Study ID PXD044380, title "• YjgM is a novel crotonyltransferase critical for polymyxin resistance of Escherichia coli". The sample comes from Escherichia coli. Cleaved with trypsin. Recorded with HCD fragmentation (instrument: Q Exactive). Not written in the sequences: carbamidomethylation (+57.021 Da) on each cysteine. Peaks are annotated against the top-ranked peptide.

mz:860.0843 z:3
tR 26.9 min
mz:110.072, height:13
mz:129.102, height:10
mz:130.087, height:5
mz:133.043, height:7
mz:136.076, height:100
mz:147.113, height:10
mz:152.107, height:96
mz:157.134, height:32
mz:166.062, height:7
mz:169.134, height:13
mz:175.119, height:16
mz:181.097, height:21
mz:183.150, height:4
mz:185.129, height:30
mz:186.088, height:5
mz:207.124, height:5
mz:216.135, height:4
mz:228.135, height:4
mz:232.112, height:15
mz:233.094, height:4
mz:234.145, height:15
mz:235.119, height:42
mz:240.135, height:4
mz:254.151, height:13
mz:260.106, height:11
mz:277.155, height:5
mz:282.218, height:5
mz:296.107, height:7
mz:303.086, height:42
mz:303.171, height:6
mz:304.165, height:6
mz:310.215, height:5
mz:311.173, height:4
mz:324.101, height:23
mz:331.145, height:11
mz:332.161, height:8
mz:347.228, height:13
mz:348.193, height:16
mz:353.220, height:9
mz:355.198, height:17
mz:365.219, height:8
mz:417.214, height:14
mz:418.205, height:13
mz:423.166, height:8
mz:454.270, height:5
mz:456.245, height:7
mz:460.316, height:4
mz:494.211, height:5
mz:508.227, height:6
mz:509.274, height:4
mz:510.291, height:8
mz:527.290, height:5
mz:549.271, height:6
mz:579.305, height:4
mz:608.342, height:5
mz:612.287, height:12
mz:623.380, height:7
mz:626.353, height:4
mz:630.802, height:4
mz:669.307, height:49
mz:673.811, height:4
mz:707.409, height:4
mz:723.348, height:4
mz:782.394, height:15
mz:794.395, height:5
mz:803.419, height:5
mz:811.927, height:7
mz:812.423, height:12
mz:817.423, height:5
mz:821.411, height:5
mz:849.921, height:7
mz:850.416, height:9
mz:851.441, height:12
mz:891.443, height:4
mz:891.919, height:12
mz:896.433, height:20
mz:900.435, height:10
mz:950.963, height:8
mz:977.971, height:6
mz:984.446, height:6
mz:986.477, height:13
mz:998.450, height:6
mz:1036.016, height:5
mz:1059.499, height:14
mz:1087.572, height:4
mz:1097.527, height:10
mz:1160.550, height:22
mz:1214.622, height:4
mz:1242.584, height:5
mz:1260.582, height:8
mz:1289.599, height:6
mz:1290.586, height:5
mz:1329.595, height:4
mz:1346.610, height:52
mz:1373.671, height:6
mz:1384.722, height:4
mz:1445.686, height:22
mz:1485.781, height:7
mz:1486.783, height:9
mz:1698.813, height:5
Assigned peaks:
* 175.119 = y1
* 304.165 = y2
* 418.205 = y3
* 612.287 = y5
* 669.307 = y6
* 782.394 = y7
* 896.433 = y8
* 1059.499 = y9
* 1160.550 = y10
* 1289.599 = y11
* 1346.610 = y12
* 673.811 = y12++
* 1445.686 = y13
* 723.348 = y13++
* 821.411 = y14++
* 1698.813 = y15
* 849.921 = y15++
* 900.435 = y16++
* 950.963 = y17++
* 986.477 = y18++
* 1036.016 = y19++
* 185.129 = b2
* 348.193 = b3
* 508.227 = b4
* 1329.595 = y12-NH3
* 891.443 = y16-H2O++
* 891.919 = y16-NH3++
* 977.971 = y18-NH3++
* 1214.622 = b11-H2O
* 157.134 = a2
* 228.135 = NI internal
* 232.112 = CV-CO internal
* 254.151 = GK(cr) internal
* 260.106 = CV internal
* 277.155 = LY internal
* 296.107 = YC-CO internal
* 324.101 = YC internal
* 331.145 = CVA internal
* 353.220 = GK(cr)V internal
* 355.198 = TGK(cr) internal
* 454.270 = TGK(cr)V internal
* 456.245 = TTGK(cr) internal
* 494.211 = YCVA internal
* 110.072 = Imm-H
* 133.043 = Imm-C(cam)
* 136.076 = Imm-Y
* 850.416 = y15++ isotope
Hits:
1. ALYCVATTGK(cr)VGETYNIGGHNER: 99%
Chemical formula: C111H172N32O37S
Calculated monoisotopic mass: 2577.2282 Da
Precursor mass error: +1.1 ppm
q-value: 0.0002
Protein: dTDP-glucose 4,6-dehydratase 2 (rffG, P27830)
Residues: 235-257